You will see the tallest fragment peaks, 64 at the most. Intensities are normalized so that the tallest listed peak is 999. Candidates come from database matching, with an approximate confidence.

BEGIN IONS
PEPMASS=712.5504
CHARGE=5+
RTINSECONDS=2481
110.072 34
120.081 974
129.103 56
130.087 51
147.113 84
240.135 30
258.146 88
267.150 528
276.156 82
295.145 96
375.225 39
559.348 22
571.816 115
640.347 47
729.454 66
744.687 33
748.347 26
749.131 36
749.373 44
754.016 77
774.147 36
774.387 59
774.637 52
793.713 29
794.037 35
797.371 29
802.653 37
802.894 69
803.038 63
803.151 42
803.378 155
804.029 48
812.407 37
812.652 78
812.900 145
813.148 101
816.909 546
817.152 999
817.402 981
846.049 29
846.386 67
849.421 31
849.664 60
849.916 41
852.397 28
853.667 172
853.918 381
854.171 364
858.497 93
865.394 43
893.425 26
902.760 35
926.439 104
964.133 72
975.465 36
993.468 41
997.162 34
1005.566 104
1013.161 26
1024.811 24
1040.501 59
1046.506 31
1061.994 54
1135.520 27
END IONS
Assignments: 110.072 is imm. H | 120.081 is imm. F | 129.103 is y1-H2O | 130.087 is y1-NH3 | 147.113 is y1 | 258.146 is y2-H2O | 267.150 is a2 | 276.156 is y2 | 295.145 is b2 | 375.225 is y3 | 559.348 is y5 | 571.816 is y10^2+ | 640.347 is y11^2+ | 729.454 is y7 | 858.497 is y8 | 1005.566 is y9
Best match: FFGNTWAEMYRNRYWKEHHFEGIALVEK [probable]
Monoisotopic mass: 3557.7091 Da | Backbone bonds with an ion: 10 of 27 | From protein: Aldo-keto reductase family 7 member A3 (AKR7A3, O95154) | Residues: 223-250 | Observed mass: 3557.716 Da

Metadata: The sample was obtained from Homo sapiens. The proteins were cleaved with trypsin. Fragmented by HCD.